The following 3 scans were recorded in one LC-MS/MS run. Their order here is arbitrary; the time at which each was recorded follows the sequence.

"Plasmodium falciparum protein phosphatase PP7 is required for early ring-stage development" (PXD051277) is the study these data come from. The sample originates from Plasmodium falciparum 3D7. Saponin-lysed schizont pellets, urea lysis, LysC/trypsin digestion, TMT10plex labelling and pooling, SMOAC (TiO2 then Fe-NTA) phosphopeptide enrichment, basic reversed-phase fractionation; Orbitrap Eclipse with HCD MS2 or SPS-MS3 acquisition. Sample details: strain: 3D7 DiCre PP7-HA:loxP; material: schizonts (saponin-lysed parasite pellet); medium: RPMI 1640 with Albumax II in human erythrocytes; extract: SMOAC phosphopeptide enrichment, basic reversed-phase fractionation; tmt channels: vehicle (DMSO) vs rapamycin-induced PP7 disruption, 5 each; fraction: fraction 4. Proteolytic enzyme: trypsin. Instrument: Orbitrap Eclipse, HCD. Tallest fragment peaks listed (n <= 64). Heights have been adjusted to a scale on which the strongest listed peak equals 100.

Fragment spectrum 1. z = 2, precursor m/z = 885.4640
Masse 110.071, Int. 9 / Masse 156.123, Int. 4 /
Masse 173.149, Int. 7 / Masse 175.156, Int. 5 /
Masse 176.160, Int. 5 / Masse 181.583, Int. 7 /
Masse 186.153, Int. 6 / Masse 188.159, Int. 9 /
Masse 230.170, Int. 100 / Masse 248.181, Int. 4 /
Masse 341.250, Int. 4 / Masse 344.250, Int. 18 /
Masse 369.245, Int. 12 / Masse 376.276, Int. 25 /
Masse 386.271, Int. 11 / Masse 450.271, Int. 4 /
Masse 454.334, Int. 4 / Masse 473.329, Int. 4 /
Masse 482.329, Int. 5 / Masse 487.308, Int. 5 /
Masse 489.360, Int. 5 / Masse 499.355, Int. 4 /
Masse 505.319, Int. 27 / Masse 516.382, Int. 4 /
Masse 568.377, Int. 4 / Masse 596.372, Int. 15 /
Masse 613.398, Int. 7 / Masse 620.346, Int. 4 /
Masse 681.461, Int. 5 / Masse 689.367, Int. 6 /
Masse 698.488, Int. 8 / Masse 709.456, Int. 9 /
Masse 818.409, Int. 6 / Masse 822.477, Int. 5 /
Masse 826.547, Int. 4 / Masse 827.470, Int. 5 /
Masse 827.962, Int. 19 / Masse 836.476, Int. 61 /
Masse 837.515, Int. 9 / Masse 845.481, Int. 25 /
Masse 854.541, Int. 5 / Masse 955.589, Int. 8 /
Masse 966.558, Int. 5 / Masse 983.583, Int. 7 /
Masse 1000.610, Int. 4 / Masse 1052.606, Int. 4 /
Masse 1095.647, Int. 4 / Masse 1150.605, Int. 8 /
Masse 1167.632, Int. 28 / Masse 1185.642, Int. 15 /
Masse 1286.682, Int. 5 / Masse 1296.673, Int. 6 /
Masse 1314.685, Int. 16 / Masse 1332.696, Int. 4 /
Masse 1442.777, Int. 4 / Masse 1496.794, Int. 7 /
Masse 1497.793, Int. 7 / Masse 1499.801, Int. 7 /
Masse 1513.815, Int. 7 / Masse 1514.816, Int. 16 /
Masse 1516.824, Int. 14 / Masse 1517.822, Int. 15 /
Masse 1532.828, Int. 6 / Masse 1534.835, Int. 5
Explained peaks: y1 at 376.28 | y2 at 505.32 | y3 at 620.35 | b1 at 386.27 | b2 at 499.36 | b3 at 613.40 | b5 at 854.54 | b6 at 983.58 | y2-H2O at 487.31 | y4-H3PO4 at 689.37 | y5-H3PO4 at 818.41 | y9-H3PO4 at 1286.68 | b2-NH3 at 482.33 | b3-NH3 at 596.37 | b4-NH3 at 709.46 | b5-NH3 at 837.52 | b6-NH3 at 966.56 | b7-H3PO4 at 1052.61 | b8-H3PO4 at 1167.63 | b9-H3PO4 at 1296.67 | a5 at 826.55 | a6 at 955.59 | p-H3PO4^2 at 836.48 | cleaved tag at 230.17
Sequence: [TMT6plex]-RLNLQES[Phospho]DEK[TMT6plex]
Estimated confidence: confident, 99%
Eluted at 52.6 min

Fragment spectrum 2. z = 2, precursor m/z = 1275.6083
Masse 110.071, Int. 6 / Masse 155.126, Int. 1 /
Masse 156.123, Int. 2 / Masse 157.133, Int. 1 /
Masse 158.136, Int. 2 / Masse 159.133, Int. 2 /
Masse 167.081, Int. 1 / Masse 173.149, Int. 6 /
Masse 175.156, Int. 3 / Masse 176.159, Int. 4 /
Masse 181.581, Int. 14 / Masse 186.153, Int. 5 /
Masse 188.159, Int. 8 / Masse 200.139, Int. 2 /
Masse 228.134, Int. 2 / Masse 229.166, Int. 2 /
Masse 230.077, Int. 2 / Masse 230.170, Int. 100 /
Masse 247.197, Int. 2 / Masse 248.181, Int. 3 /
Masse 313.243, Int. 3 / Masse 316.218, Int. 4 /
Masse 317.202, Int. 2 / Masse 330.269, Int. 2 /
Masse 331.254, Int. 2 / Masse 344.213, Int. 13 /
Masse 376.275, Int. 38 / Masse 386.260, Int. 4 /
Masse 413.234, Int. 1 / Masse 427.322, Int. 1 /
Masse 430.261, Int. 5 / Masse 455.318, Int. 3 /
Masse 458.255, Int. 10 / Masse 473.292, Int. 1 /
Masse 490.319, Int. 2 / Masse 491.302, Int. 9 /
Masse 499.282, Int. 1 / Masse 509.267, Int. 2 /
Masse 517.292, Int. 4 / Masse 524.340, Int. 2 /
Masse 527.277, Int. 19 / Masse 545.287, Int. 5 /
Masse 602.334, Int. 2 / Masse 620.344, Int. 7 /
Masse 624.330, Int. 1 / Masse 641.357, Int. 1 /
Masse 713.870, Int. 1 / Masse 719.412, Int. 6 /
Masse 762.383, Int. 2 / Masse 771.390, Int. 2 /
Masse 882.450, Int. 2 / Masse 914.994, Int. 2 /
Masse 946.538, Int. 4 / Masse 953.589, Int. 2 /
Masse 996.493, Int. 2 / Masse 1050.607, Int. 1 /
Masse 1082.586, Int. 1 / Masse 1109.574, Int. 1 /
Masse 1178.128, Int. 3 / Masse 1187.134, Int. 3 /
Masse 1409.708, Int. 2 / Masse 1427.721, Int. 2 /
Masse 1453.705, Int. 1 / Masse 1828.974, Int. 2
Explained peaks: y1 at 376.28 | y2 at 491.30 | y3 at 620.34 | y4 at 719.41 | y6 at 946.54 | b1 at 344.21 | b2 at 458.26 | y2-H2O at 473.29 | y3-H2O at 602.33 | b3-H3PO4 at 527.28 | b4-H3PO4 at 624.33 | a1 at 316.22 | a2 at 430.26 | cleaved tag at 230.17
Sequence: [TMT6plex]-NNS[Phospho]PK[TMT6plex]S[Phospho]ENDNIVEDK[TMT6plex]
Estimated confidence: confident, 99%
Eluted at 65.6 min

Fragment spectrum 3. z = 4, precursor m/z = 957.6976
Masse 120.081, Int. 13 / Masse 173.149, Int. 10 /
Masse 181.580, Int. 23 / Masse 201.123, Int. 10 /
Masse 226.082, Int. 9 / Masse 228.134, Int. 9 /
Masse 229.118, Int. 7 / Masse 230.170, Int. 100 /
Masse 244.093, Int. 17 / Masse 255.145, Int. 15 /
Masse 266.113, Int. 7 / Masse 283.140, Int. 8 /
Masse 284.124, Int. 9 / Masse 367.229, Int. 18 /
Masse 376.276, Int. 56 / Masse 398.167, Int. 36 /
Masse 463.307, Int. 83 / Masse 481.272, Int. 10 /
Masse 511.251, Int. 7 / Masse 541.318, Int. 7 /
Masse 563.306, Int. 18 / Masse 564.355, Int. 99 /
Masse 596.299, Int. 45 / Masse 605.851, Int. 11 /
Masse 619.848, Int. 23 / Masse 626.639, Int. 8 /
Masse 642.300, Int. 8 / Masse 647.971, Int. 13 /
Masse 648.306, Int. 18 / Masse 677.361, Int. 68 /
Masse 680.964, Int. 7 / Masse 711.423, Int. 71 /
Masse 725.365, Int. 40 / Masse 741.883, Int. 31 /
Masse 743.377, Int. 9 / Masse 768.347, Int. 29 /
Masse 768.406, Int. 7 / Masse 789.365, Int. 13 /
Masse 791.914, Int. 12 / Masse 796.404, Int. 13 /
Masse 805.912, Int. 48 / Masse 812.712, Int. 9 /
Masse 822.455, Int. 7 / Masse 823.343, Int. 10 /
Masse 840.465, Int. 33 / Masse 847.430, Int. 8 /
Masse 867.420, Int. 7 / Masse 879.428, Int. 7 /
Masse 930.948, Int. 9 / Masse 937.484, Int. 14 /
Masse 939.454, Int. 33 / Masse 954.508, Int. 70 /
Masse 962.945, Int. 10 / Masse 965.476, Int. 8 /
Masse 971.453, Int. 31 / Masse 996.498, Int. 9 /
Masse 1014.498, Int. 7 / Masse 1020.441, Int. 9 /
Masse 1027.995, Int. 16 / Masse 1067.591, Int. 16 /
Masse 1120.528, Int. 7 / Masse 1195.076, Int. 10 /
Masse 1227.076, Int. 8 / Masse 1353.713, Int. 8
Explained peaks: y1 at 376.28 | y2 at 463.31 | y3 at 564.36 | y4 at 711.42 | y5 at 840.47 | y6 at 954.51 | y7 at 1067.59 | b1 at 367.23 | b2 at 481.27 | b3 at 596.30 | b5 at 768.35 | b6^2 at 563.31 | b7^2 at 619.85 | b8 at 1353.71 | b8^2 at 677.36 | b9^2 at 741.88 | b10^2 at 805.91 | b11^2 at 879.43 | b13^2 at 1020.44 | y5-H2O at 822.46 | y6-NH3 at 937.48 | b13-H3PO4^2 at 971.45 | b14-H3PO4^2 at 1028.00 | int ID-CO at 201.12 | int NE-H2O at 226.08 | int IN at 228.13 | int ID at 229.12 | int NE at 244.09 | immonium F at 120.08 | cleaved tag at 230.17
Sequence: [TMT6plex]-HNDGDK[TMT6plex]IDEQM[Oxidation]S[Phospho]DINS[Phospho]VDLINEFTSK[TMT6plex]
Estimated confidence: confident, 99%
Eluted at 130.3 min